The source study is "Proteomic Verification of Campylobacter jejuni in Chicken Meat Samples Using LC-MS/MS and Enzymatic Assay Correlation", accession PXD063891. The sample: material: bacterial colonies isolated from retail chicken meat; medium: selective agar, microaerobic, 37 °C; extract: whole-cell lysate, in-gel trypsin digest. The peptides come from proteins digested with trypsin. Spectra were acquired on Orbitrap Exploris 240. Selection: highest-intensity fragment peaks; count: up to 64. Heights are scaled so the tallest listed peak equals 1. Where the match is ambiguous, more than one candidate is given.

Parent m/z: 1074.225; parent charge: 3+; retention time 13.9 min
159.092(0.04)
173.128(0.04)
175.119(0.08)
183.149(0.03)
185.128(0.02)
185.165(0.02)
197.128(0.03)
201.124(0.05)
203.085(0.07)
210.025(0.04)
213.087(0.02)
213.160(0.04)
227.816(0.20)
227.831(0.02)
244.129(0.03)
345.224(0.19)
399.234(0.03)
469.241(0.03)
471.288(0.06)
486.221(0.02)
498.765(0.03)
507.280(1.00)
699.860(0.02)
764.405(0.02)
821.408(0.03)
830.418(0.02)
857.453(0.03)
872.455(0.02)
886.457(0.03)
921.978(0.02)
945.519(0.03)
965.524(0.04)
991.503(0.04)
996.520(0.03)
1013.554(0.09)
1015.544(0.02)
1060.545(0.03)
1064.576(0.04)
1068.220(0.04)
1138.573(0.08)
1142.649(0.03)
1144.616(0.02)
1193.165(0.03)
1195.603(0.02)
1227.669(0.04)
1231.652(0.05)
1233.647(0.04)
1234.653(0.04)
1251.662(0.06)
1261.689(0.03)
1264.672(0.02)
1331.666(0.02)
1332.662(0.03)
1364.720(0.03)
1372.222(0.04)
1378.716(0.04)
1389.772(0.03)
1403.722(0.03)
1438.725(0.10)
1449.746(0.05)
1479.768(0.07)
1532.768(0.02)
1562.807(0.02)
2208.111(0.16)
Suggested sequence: RLEFRVPDPSSNPYLAFSAQLMAGLDGIR, probable, 90%
PTMs: none; Elemental formula: C144H226N40O42S; Monoisotopic mass: 3219.6499 Da; Explained intensity: 61%; Measured neutral mass: 3219.653 Da; Order taken from the database: L2-E3, F4-D8, P9-N12, P13-L15, A19-Q20, L21-D26, G27-I28
Fragment annotation:
175.12,y1
185.13,int(LA)
197.13,int(VP)
203.09,int(MA)
213.09,int(PD)
345.22,y3
399.23,b3
498.77,b8-NH3^2
507.28,b8^2
699.86,b12^2
821.41,b14-NH3^2
886.46,b15^2
921.98,b16^2
945.52,y9
996.52,b8-NH3
1013.55,b8
1068.22,prec-H2O^3
1138.57,b20^2
1144.62,y11
1231.65,y12
1378.72,y13
1438.73,b26^2
1449.75,y14
1532.77,y28^2
2208.11,y21